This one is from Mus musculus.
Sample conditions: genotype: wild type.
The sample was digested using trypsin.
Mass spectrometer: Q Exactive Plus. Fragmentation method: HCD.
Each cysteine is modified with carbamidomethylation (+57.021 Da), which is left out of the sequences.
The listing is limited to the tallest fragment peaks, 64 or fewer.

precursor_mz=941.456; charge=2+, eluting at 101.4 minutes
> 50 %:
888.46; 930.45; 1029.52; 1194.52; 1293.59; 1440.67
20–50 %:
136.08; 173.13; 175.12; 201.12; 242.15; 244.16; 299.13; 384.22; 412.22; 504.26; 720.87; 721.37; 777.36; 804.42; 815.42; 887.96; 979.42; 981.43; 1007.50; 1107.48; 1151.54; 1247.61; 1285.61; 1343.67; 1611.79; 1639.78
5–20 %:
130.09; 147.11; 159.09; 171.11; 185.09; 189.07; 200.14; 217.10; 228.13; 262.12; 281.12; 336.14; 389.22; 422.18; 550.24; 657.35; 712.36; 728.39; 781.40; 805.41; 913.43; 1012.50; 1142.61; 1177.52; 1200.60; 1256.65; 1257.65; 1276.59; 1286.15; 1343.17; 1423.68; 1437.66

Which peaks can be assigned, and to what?
175.12 = y1, 422.18 = y3, 550.24 = y4, 777.36 = y6, 979.42 = y8, 1107.48 = y9, 1194.52 = y10, 1293.59 = y11, 1440.67 = y12, 201.12 = b2, 173.13 = a2, 389.22 = internal LQF

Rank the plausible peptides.
TVLQFVSQSDNIQSCR
Assignment confidence: 99%

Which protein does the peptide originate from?
RIKEN cDNA D430041D05 gene (D430041D05Rik, A0A2R8VKG2), residues 1194 to 1209 (other genes whose proteins hold it: 1).

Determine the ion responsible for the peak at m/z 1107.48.
The peak at m/z 1107.48 comes from y9, that is, the last 9 residues (QSDNIQSCR), charge 1+.